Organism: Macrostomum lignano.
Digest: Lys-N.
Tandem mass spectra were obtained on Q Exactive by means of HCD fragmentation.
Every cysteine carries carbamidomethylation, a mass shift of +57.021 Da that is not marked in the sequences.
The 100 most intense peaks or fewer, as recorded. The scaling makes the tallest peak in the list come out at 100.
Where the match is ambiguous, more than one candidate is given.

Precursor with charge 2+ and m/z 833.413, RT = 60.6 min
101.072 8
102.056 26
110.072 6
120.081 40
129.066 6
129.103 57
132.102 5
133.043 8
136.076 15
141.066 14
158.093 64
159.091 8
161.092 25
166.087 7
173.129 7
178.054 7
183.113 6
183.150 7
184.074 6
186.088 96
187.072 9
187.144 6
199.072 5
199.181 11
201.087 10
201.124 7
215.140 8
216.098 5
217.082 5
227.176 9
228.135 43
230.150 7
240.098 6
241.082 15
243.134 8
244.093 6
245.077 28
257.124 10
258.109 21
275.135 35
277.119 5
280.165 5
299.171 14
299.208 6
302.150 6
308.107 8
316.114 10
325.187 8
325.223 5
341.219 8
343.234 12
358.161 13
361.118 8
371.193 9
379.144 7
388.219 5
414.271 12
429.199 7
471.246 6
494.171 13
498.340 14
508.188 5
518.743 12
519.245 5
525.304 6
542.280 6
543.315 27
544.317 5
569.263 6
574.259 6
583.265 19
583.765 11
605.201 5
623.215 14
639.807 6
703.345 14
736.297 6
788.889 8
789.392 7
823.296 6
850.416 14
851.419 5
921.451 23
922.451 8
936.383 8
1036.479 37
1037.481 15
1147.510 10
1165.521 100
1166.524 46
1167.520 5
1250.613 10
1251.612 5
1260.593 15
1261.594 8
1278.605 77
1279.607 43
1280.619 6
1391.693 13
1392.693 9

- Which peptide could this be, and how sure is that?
  KTIAECFADELINAA - very high, 99%

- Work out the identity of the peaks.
  161.092 y2 +AA, 275.135 y3 +N, 388.219 y4 +I, 230.150 b2 +KT, 343.234 b3 +I, 414.271 b4 +A, 543.315 b5 +E, 703.345 b6 +C, 850.416 b7 +F, 921.451 b8 +A, 1036.479 b9 +D, 518.743 b9(2+), 1165.521 b10 +E, 583.265 b10(2+), 1278.605 b11 +L, 639.807 b11(2+), 1391.693 b12 +I, 788.889 b14(2+) +NA, 257.124 y3-H2O, 258.109 y3-NH3, 371.193 y4-NH3, 325.223 b3-H2O, 525.304 b5-H2O, 1147.510 b10-H2O, 574.259 b10-H2O(2+), 1260.593 b11-H2O, 1250.613 a11, 158.093 internal-NA-CO, 186.088 internal-NA, 187.072 internal-AD, 187.144 internal-TI-CO, 199.181 internal-LI-CO, 201.087 internal-AE, 215.140 internal-TI, 217.082 internal-DE-CO, 227.176 internal-LI, 228.135 internal-IN, 243.134 internal-EL, 245.077 internal-DE, 299.171 internal-INA, 308.107 internal-CF, 316.114 internal-ADE, 341.219 internal-LIN, 358.161 internal-DEL, 361.118 internal-AEC, 379.144 internal-CFA, 429.199 internal-ADEL, 471.246 internal-DELI, 494.171 internal-CFAD, 508.188 internal-AECF, 102.056 E immonium, 120.081 F immonium, 133.043 C(cam) immonium, 519.245 b9(2+)+i, 544.317 b5+i, 583.765 b10(2+)+i, 789.392 b14(2+)+i, 851.419 b7+i, 922.451 b8+i, 1037.481 b9+i, 1166.524 b10+i, 1167.520 b10+2i, 1251.612 a11+i, 1261.594 b11-H2O+i, 1279.607 b11+i, 1280.619 b11+2i, 1392.693 b12+i

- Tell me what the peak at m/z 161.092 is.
  The identity of the m/z 161.092 peak is y2: the last 2 residues (AA), charge 1+.